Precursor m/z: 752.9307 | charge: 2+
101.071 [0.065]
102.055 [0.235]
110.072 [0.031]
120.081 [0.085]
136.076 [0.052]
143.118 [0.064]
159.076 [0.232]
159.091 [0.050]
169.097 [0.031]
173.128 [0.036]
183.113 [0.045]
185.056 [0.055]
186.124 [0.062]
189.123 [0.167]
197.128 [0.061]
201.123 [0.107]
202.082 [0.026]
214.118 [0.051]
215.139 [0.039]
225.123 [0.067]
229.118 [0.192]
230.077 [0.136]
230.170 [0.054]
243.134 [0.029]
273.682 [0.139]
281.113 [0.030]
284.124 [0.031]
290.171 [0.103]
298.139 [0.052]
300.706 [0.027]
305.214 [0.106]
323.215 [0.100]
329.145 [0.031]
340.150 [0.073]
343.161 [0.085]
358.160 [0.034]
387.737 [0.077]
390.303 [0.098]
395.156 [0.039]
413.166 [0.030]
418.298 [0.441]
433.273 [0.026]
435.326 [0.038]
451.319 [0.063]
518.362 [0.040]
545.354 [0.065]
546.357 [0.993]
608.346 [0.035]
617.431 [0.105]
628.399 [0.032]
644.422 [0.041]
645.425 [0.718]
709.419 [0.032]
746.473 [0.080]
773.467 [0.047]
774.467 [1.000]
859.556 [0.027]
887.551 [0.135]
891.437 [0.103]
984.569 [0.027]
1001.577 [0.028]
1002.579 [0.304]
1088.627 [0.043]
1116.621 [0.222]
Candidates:
- [TMTpro]-LQVELDNVTGL	99%
Formula: C60[13C]7H114N14[15N]2O22 | Calculated monoisotopic mass: 1503.8469 Da | Intensity explained: 81% | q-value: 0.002 | Source protein: Myosin-9 (MYH9, P35579) | Taxon: Homo sapiens | Measured neutral mass: 1503.847 Da | Order not shown by the fragments: G10-L11
Peak identities:
y(2)	189.123
y(3)	290.171
b(1)	418.298
b(2)	546.357
b(3)	645.425
b(4)	774.467
b(5)	887.551
b(6)	1002.579
b(7)	1116.621
b(3)-17	628.399
b(6)-18	984.569
a(1)	390.303
a(2)	518.362
a(3)	617.431
a(4)	746.473
a(5)	859.556
a(7)	1088.627
TG internal	159.076
VT-28 internal	173.128
VT-18 internal	183.113
NV-28 internal	186.124
VT internal	201.123
DN-28 internal	202.082
NV internal	214.118
EL-28 internal	215.139
EL-18 internal	225.123
VE internal	229.118
DN internal	230.077
EL internal	243.134
DNV internal	329.145
ELD-18 internal	340.150
LDN internal	343.161
ELD internal	358.160
Imm-Q	101.071
Imm-E	102.055
intact tag	305.214

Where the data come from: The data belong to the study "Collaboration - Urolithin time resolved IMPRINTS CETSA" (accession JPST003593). The sample was taken from Homo sapiens. HEK293 cells treated, heat-challenged (IMPRINTS-CETSA), soluble proteins digested, TMT16-labelled, pooled and fractionated offline; fractions analysed by LC-MS/MS on a Q Exactive. The sample: strain: HEK293; material: cells; fraction: 8. Protease: trypsin. Precursors were fragmented using HCD; instrument: Q Exactive.